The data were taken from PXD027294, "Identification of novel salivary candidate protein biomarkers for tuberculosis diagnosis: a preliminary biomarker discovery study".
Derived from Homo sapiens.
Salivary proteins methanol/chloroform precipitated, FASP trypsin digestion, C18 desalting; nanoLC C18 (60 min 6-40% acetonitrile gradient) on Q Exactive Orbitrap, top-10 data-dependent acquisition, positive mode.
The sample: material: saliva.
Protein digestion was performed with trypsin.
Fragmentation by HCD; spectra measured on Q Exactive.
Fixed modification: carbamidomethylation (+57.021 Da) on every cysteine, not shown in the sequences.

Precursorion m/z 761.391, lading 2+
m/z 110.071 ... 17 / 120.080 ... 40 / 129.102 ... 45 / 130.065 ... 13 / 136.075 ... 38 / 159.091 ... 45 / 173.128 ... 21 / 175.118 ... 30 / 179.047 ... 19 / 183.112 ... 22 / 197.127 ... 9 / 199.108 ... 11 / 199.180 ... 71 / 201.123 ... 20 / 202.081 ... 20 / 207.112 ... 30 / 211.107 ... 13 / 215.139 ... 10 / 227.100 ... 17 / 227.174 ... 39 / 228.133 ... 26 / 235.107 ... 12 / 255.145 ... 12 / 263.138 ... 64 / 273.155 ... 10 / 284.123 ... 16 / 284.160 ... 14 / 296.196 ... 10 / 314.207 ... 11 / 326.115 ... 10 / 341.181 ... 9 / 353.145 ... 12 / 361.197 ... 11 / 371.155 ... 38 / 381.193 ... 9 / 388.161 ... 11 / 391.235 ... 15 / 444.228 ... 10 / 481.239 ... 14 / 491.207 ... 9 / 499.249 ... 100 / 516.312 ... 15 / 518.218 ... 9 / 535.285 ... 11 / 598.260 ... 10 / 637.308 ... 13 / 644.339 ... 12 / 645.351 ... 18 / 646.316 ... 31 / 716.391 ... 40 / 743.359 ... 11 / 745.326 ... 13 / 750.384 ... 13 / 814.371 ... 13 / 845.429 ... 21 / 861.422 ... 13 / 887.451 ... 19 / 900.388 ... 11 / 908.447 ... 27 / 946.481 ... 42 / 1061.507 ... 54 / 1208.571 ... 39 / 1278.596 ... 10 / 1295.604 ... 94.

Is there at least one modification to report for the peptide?
No modification to report.

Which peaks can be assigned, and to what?
- imm F, 120.080
- y1, 175.118
- a2, 199.180
- b2, 227.174
- b3-H2O, 296.196
- b3, 314.207
- y4, 516.312
- y5, 645.351
- y6, 716.391
- y7, 845.429
- y8, 946.481
- y9, 1061.507
- y10, 1208.571
- y11, 1295.604

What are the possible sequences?
ILSFDTEAEVLER (almost certain)